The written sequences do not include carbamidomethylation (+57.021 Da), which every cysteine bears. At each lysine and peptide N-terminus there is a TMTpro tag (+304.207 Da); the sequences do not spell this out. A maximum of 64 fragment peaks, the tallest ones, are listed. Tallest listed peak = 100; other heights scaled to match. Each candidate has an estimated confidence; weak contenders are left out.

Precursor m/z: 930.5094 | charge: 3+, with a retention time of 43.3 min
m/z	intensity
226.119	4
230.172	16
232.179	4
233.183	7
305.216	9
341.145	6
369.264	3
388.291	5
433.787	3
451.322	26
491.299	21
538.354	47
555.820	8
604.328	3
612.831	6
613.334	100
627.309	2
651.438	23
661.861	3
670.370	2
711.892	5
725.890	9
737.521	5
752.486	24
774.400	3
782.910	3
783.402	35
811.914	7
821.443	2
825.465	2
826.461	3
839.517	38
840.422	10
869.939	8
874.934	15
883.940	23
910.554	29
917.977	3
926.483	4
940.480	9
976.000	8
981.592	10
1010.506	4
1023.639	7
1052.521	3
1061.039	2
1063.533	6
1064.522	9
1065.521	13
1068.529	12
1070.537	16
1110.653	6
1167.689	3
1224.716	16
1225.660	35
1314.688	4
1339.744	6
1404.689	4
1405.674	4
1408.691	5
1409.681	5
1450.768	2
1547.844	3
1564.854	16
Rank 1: KEDEDPQDGGSLASTLSK (near certain)
Mods: only the fixed ones; Elemental formula: C100[13C]21H200N24[15N]6O43; Calculated monoisotopic mass: 2788.4912 Da; Precursor error: +5.4 ppm; Intensity explained: 79%; Backbone bonds with an ion: 17 of 17; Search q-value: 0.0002; Source protein: G patch domain-containing protein 8 (GPATCH8, Q9UKJ3); Residues: 359-376; Taxon: Homo sapiens; Neutral mass: 2788.506 Da; Order taken from the database: none
Identified fragments: 226.12 = int(PQ) | 305.22 = intact tag | 341.15 = int(DPQ) | 369.26 = b1^2 | 433.79 = b2^2 | 451.32 = y1 | 491.30 = b3^2 | 538.35 = y2 | 555.82 = b4^2 | 604.33 = b5-H2O^2 | 613.33 = b5^2 | 651.44 = y3 | 661.86 = b6^2 | 670.37 = y11^2 | 725.89 = b7^2 | 737.52 = b1 | 752.49 = y4 | 774.40 = b8-H2O^2 | 783.40 = b8^2 | 811.91 = b9^2 | 839.52 = y5 | 840.42 = b10^2 | 874.93 = b11-H2O^2 | 883.94 = b11^2 | 910.55 = y6 | 940.48 = b12^2 | 976.00 = b13^2 | 981.59 = b3 | 1010.51 = b14-H2O^2 | 1023.64 = y7 | 1061.04 = b15-H2O^2 | 1167.69 = y9 | 1224.72 = y10 | 1225.66 = b5 | 1339.74 = y11 | 1450.77 = b7 | 1547.84 = y13-NH3 | 1564.85 = y13

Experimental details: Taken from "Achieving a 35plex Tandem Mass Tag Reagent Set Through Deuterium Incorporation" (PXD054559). Sample origin: Homo sapiens. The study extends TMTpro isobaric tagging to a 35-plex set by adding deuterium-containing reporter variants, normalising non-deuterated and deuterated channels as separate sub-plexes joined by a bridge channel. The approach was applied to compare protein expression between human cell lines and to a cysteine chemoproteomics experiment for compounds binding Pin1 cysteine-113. The sample: material: cells. Digestion was done with trypsin. These are HCD spectra.